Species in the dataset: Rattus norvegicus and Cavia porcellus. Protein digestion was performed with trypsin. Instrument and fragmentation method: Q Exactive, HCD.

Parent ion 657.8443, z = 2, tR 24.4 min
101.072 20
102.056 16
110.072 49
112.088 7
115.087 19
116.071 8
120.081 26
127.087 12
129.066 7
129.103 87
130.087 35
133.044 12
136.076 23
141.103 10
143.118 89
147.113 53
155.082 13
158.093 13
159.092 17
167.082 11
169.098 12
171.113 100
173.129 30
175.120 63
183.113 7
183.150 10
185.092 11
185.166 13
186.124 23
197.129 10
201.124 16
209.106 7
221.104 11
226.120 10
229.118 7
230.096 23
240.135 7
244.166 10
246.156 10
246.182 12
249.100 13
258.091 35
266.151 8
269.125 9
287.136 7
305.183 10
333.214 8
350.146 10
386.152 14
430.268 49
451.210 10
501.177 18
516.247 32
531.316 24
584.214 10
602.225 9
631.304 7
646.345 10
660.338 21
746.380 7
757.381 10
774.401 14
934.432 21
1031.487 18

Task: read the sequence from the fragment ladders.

Given a precursor m/z of 657.8443 and a charge of 2+, the neutral mass equals 1313.674 Da.

y-ion series, C-terminus onward, starting at 19.018 (water plus a proton):
y1 147.113: +128.095 = K
y2 246.182: +99.069 = V
y3 333.214: +87.032 = S
y4 430.268: +97.054 = P
y5 531.316: +101.048 = T
y6 646.345: +115.029 = D
y7 774.401: +128.056 = Q
y8 934.432: +160.031 = C(+57.02)
y9 1031.487: +97.055 = P
From the final y ion to the full peptide (MH+): 283.19 = an open gap

Together the steps give <gap 283.19>PC(+57.02)QDTPSVK, with each open stretch written as its mass.

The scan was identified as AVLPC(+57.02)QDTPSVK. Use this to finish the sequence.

283.19 Da is AVL, whose residues add up to 283.190.
The whole peptide comes to 1313.665 Da, against 1313.674 measured.

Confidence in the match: 99%
Explained peaks: 101.07: imm(Q), 129.10: y1-H2O, 130.09: y1-NH3, 133.04: imm(C(cam)), 143.12: a2, 147.11: y1, 171.11: b2, 246.18: y2, 333.21: y3, 386.15: internal PC(+57.02)Q, 430.27: y4, 501.18: internal PC(+57.02)QD, 516.25: y9^2, 531.32: y5, 602.23: internal PC(+57.02)QDT, 646.35: y6, 757.38: y7-NH3, 774.40: y7, 934.43: y8, 1031.49: y9